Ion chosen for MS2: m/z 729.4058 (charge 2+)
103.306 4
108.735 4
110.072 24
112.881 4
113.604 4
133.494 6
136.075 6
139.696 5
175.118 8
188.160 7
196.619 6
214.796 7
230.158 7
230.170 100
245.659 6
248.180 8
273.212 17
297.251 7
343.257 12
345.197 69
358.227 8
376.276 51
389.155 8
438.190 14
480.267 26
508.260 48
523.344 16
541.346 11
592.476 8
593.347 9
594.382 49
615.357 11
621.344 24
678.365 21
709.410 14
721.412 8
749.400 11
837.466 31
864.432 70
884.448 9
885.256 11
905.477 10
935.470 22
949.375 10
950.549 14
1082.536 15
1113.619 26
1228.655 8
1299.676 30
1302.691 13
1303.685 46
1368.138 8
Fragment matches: y1 (376.276); y2 (523.344); y3 (594.382); y4 (709.410); y6 (837.466); y7 (950.549); y8 (1113.619); b1 (345.197); b2 (508.260); b3 (621.344); b4 (678.365); b5 (749.400); b6 (864.432); b7 (935.470); b8 (1082.536); a2 (480.267); a3 (593.347); a5 (721.412); imm Y (136.075); tag ion (230.170)
Peptide call: [TMT6plex]-DYLGADAFK[TMT6plex]
Chance of being right: 0.99
Molecular formula: C62[13C]8H106N12[15N]2O19 | Share of listed intensity explained: 65% | Cleavages seen: 8 of 8 | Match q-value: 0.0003 | Measured neutral mass: 1456.797 Da | Stretches of unproven order: none

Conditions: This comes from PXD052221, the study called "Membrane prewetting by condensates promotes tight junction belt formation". Organism: Canis lupus familiaris. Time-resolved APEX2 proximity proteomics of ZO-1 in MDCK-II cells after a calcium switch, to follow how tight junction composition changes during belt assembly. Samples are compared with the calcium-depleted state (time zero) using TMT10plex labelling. The proteins had been digested by trypsin. Instrument: Orbitrap Fusion Lumos.